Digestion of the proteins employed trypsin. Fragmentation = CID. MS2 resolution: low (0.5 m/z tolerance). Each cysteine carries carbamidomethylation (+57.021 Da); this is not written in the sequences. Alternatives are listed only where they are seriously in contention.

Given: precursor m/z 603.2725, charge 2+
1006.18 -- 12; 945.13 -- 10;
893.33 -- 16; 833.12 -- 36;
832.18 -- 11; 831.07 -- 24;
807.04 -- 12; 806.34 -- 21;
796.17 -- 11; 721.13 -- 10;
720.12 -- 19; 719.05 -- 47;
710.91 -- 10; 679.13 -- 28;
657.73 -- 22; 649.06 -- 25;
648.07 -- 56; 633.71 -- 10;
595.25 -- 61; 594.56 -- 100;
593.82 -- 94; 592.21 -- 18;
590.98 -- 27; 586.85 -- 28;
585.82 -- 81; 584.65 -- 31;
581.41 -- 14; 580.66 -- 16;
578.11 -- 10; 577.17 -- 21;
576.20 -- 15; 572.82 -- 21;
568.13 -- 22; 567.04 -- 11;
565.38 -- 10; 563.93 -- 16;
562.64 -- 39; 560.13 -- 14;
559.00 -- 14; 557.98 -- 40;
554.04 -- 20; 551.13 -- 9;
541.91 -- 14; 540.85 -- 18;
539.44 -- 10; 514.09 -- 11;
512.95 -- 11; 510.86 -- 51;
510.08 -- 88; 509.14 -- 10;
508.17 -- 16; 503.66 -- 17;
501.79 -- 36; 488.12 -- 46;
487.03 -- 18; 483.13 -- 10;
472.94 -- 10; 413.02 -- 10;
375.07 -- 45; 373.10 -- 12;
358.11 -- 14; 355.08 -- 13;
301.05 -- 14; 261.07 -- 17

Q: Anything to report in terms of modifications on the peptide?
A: Nope.

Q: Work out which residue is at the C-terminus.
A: K = lysine.

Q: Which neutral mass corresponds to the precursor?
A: Neutral mass = 2 × (m/z − 1.00728) = 1204.530 Da.

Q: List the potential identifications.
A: ADWNACLNNK (near certain)

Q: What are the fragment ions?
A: 261.07 (y2); 373.10 (b3); 375.07 (y3); 487.03 (b4); 488.12 (y4); 510.08 (y8++); 557.98 (b5); 559.00 (b5 iso1); 593.82 (precursor-H2O++); 648.07 (y5); 649.06 (y5 iso1); 719.05 (y6); 720.12 (y6 iso1); 831.07 (b7); 832.18 (b7 iso1); 833.12 (y7); 945.13 (b8)

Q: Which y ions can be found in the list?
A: y2, y3, y4, y5, y6, y7 and y8.

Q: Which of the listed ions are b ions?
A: b3, b4, b5, b7 and b8.

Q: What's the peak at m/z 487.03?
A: The peak at m/z 487.03 is assigned to b4, which represents the first 4 residues (ADWN), charge 1+.